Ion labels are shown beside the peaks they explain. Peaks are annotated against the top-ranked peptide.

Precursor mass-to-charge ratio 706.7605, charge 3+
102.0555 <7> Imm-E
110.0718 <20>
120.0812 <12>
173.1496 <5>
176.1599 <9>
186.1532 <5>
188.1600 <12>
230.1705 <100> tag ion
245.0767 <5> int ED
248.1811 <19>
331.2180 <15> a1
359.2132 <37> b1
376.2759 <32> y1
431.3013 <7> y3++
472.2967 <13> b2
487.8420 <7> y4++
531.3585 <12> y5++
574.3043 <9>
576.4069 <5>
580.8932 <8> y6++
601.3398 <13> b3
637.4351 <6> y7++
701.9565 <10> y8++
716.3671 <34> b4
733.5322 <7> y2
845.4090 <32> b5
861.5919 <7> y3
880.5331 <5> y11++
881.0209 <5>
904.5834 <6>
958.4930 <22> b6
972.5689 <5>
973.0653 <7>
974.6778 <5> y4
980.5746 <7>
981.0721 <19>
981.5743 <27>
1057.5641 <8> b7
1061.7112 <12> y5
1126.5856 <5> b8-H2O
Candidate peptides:
#1 (tmt)-Q(deam)LEDELVSLQK(tmt)K(tmt) [very strong]
Modified residues: a TMT 6/10/11-plex tag on the N-terminus, deamidation on Q1, a TMT 6/10/11-plex tag on K11 and a TMT 6/10/11-plex tag on K12
Formula: C86[13C]12H167N18[15N]3O29
Precursor error: +2.1 ppm
Intensity explained: 70%
From protein: Tropomyosin alpha-1 chain (Tpm1, P58771)
Location: 38-49
Organism: Mus musculus
Residues the ladder does not order: none

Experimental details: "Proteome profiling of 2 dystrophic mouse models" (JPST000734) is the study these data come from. Sample source (organism): Mus musculus. Sample details: strain: C57BL/6 background; material: tibialis anterior muscle; health: mixed: healthy and Duchenne muscular dystrophy models; time: 80 weeks of age; multiplexed genotypes: wild type, mdx, mdx52 (3 mice each); fraction: IEF fraction 46. Digested with trypsin. MS instrument: Q Exactive | fragmentation: HCD.